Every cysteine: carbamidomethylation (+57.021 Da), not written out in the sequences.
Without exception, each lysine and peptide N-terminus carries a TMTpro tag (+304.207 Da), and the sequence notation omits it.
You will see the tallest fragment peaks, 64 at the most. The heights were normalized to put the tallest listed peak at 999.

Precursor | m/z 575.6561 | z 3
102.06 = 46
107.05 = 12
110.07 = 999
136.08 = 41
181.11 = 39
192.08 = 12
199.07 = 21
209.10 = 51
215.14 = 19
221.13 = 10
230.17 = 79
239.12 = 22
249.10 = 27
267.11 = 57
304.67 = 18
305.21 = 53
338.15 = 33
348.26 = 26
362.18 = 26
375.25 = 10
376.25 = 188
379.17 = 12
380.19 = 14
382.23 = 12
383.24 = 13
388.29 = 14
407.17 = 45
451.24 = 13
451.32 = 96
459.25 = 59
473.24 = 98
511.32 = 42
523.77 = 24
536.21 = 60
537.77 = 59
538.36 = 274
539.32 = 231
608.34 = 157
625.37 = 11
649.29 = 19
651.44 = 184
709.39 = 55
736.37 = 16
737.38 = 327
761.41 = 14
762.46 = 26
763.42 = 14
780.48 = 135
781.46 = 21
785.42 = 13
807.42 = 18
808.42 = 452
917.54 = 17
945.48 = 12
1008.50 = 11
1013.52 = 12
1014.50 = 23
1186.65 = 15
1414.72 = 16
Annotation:
- 102.06: immonium E
- 305.21: cleaved tag
- 382.23: y4-NH3++
- 451.32: y1
- 538.36: y2
- 651.44: y3
- 780.48: y4
- 917.54: y6-NH3
- 945.48: b7
Rank 1: M[Oxidation]GQPGGPELSK (90%)
Modified residues: oxidation on M1 | Share of listed intensity explained: 19% | Backbone bonds with an ion: 4 of 10 | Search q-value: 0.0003 | Protein: [F-actin]-monooxygenase MICAL2 (Mical2, Q8BML1) | Residues: 1412-1422

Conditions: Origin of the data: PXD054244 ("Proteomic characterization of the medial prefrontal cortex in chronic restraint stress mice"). The sample material stems from Mus musculus. Recorded for this sample: material: medial prefrontal cortex. The peptides result from digestion with trypsin. MS used: Orbitrap Fusion Lumos.